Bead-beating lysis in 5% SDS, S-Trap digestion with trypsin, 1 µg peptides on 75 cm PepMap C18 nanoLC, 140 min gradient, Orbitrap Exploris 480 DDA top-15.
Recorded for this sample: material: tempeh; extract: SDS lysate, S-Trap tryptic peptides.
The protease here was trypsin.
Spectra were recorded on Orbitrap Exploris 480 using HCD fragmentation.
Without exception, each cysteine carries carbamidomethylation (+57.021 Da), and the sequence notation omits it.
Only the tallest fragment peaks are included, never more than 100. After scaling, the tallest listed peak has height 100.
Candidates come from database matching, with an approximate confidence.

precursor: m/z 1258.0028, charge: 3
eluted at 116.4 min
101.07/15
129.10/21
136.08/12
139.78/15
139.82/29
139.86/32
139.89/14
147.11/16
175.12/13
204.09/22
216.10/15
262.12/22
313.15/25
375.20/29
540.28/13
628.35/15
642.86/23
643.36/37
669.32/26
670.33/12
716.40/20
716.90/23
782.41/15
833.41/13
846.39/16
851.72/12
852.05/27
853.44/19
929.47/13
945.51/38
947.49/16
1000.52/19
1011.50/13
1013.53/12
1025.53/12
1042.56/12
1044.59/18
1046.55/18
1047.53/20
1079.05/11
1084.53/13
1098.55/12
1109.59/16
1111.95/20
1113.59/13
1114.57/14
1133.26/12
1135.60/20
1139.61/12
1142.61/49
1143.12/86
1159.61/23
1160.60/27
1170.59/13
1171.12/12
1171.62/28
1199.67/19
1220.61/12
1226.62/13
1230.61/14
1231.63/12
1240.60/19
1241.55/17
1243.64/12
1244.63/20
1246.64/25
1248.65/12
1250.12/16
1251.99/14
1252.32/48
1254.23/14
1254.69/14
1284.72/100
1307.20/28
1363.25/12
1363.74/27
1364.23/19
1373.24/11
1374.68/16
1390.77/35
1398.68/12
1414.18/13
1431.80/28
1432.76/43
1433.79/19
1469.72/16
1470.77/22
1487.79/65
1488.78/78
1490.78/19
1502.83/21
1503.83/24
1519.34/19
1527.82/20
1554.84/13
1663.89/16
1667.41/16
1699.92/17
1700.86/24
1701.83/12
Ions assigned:
y1 147.11
y12 1284.72
y12++ 642.86
y13 1431.80
y13++ 716.40
y14 1502.83
y21++ 1143.12
y22++ 1199.67
y24++ 1307.20
y25++ 1363.74
y28++ 1527.82
y31++ 1663.89
b2 262.12
b3 375.20
b8 833.41
b10 1046.55
b11 1159.61
b12 1246.64
b13 1374.68
b14 1487.79
b20++ 1079.05
b21++ 1135.60
b22++ 1171.12
b23++ 1244.63
y1-H2O 129.10
y10-NH3 1113.59
y19-NH3++ 1042.56
y23-H2O++ 1254.69
b9-H2O 929.47
b11-NH3 1142.61
b14-NH3 1470.77
parent-H2O+++ 1251.99
parent-NH3+++ 1252.32
AGS internal 216.10
PGSA internal 313.15
immonium Q 101.07
y13++ isotope 716.90
b22++ isotope 1171.62
b14 isotope 1488.78
y14 isotope 1503.83
Hits:
- NFLAGSKDNVISQIPSQ[Deamidated]VQELAFPGSAKDIENLIK - 35%
- NFLAGSKDNVISQIPSQVQ[Deamidated]ELAFPGSAKDIENLIK - 35%
- NFLAGSKDNVISQ[Deamidated]IPSQVQELAFPGSAKDIENLIK - 15%
Positional isomers that this scan does not fully resolve.
Precursor neutral mass: 3770.987 Da